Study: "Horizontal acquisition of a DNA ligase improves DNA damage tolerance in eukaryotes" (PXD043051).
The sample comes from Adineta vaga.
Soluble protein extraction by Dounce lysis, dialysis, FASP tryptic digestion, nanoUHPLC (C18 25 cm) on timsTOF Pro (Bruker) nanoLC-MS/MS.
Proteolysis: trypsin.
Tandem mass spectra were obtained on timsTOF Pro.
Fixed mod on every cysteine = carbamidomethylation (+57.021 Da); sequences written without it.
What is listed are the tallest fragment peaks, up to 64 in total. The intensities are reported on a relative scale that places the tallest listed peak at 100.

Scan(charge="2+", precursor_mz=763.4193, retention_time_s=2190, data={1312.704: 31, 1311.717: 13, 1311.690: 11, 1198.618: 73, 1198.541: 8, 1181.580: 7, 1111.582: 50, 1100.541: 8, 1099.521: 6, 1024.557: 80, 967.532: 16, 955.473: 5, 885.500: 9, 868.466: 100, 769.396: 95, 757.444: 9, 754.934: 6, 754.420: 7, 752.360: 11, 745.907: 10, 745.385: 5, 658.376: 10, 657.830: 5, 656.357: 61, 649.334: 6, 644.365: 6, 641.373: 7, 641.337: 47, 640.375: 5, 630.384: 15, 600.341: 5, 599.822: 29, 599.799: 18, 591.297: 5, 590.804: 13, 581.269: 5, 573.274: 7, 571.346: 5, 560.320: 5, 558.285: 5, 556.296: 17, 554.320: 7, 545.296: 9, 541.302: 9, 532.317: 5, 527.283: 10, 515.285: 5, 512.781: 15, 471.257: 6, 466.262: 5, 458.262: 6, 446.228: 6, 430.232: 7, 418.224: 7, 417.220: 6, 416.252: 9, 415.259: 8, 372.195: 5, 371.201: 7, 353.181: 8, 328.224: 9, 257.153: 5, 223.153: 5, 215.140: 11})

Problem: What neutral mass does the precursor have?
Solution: First m/z − 1.00728, then × 2: 1524.824 Da.

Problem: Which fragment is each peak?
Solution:
ion	m/z
b2+	215.140
b3+	328.224
b4+	415.259
y9++	512.781
b6-H2O+	541.302
y10++	556.296
y11-H2O++	590.804
y11-NH3++	591.297
y11++	599.822
a7+	630.384
b7-H2O+	640.375
y5+	641.337
y12++	656.357
b7+	658.376
y6-NH3+	752.360
p-H2O++	754.420
b8+	757.444
y6+	769.396
y7+	868.466
b9+	885.500
y8+	967.532
y9+	1024.557
y10+	1111.582
y11-NH3+	1181.580
y11+	1198.618
y12+	1311.690

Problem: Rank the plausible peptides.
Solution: TLISSGVVQSEHIR (confidence 99%)